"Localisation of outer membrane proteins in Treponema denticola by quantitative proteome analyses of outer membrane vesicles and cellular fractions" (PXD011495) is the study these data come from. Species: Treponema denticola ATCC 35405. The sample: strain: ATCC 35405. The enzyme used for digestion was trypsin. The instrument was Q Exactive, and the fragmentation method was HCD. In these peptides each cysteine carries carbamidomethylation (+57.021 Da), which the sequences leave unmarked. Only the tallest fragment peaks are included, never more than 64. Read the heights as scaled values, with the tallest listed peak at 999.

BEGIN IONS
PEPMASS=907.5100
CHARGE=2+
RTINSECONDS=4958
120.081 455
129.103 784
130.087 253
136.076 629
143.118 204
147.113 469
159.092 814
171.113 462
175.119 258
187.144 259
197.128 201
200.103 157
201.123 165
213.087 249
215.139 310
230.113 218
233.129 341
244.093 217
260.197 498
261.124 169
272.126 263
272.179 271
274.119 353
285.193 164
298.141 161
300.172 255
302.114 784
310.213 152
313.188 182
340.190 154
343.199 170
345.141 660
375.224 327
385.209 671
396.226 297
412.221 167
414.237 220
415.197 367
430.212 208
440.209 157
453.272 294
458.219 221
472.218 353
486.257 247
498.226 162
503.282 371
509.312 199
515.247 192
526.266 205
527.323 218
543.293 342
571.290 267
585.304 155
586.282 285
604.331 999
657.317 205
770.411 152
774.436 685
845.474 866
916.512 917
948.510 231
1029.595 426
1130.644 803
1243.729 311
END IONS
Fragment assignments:
147.11 → y1
260.20 → y2
375.22 → y3
503.28 → y4
604.33 → y5
774.44 → y7
845.47 → y8
916.51 → y9
1029.60 → y10
1130.64 → y11
1243.73 → y12
171.11 → b2
385.21 → b4
571.29 → b5
129.10 → y1-H2O
130.09 → y1-NH3
486.26 → y4-NH3
414.24 → y8-H2O^2+
143.12 → a2
543.29 → a5
187.14 → internal-LT-CO
197.13 → internal-LT-H2O
200.10 → internal-AAG
215.14 → internal-LT
230.11 → internal-TQ
244.09 → internal-QD
272.13 → internal-GVD
274.12 → internal-DW-CO
300.17 → internal-WL
302.11 → internal-DW
313.19 → internal-LAAG
343.20 → internal-ITQ
345.14 → internal-TQD
415.20 → internal-DWL
159.09 → imm(W)
Ranked matches:
1. LGVDWLTLAAGITQDIK 99%
Protein: Uncharacterized protein (TDE_0688, Q73PV8)
Position in protein: 217-233
Observed mass: 1813.005 Da
Order taken from the database: L1-G2, V3-D4, G11-I12